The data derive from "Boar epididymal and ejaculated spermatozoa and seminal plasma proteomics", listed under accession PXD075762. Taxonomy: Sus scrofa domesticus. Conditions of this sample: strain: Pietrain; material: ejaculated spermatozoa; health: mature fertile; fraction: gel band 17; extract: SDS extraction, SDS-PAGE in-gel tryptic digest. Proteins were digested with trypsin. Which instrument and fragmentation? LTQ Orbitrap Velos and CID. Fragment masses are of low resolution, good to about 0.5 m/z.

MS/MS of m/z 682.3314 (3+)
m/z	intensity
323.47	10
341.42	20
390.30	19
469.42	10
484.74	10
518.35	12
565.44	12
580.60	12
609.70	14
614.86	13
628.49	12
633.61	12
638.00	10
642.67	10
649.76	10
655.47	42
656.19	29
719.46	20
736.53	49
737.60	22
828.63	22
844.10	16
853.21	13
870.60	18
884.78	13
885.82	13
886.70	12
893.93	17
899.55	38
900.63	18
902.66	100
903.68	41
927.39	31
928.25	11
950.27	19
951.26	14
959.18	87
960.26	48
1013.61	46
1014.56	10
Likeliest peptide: KIVKETEGM[Oxidation]NYW[Dioxidation]QGWK 0.85; something else 0.15
Theoretical neutral mass: 2043.9724 Da; Matched intensity: 64%; Backbone bonds with an ion: 10 of 15; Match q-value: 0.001; Neutral mass: 2043.972 Da; Residues the ladder does not order: E5-E7, G8-M9, G14-K16
Labelled peaks:
390.30: y3 +GWK
518.35: y4 +Q
736.53: y5 +W[Dioxidation]
899.55: y6 +Y
1013.61: y7 +N
609.70: y9 2+ +GM[Oxidation]
853.21: y13 2+
902.66: y14 2+ +V
959.18: y15 2+ +I
341.42: b3 +KIV
469.42: b4 +K
655.47: b11 2+
719.46: y5-NH3
844.10: y13-H2O 2+
323.47: b3-H2O
580.60: b5-H2O or y8 2+
828.63: b7 or b13 2+
950.27: b15 2+ or y15-H2O 2+
737.60: y5 M+1
900.63: y6 M+1
1014.56: y7 M+1